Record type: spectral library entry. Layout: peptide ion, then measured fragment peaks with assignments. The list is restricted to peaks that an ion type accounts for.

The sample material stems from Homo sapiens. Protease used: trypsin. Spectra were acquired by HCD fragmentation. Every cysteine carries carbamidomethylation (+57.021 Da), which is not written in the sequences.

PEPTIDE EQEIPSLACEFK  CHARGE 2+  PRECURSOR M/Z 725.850
[101.071,2.8] = immonium Q
[102.055,8.6] = a1
[120.081,7.5] = immonium F
[129.103,4.5] = y1-H2O
[130.087,2.8] = y1-NH3
[147.113,7.3] = y1
[173.129,5.5] = internal SL-CO
[185.092,2.8] = internal PS
[201.124,4.0] = internal SL
[240.098,47.7] = b2-H2O
[241.080,5.5] = b2-NH3
[258.109,15.1] = b2
[294.182,3.5] = y2
[298.177,1.9] = internal IPS
[369.141,45.3] = b3-H2O
[387.151,23.2] = b3
[419.194,2.5] = y7-NH3++
[476.234,8.2] = y8++
[482.225,2.9] = b4-H2O
[583.251,6.0] = y4
[654.294,5.6] = y5
[658.287,4.5] = internal PSLACE
[767.377,4.1] = y6
[854.407,5.4] = y7
[933.444,2.9] = y8-H2O
[951.461,100.0] = y8
[1064.541,7.9] = y9
[1193.589,9.4] = y10
How sure: near certain

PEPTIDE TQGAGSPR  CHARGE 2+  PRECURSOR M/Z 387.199
[158.092,5.1] = y1-NH3
[175.119,23.1] = y1
[186.089,2.0] = internal QG
[202.119,3.2] = a2
[212.103,18.6] = b2-H2O
[213.087,2.7] = b2-NH3
[230.113,12.6] = b2
[255.145,17.1] = y2-NH3
[259.140,7.8] = a3
[272.172,8.0] = y2
[273.121,2.0] = internal GAGS
[287.135,4.8] = b3
[327.669,12.8] = y7-H2O++
[342.177,2.7] = y3-NH3
[359.204,3.4] = y3
[416.225,18.4] = y4
[487.262,11.2] = y5
[526.273,2.6] = y6-H2O
[527.257,3.5] = y6-NH3
[544.284,100.0] = y6
[655.316,16.3] = y7-NH3
[672.343,3.5] = y7
How sure: near certain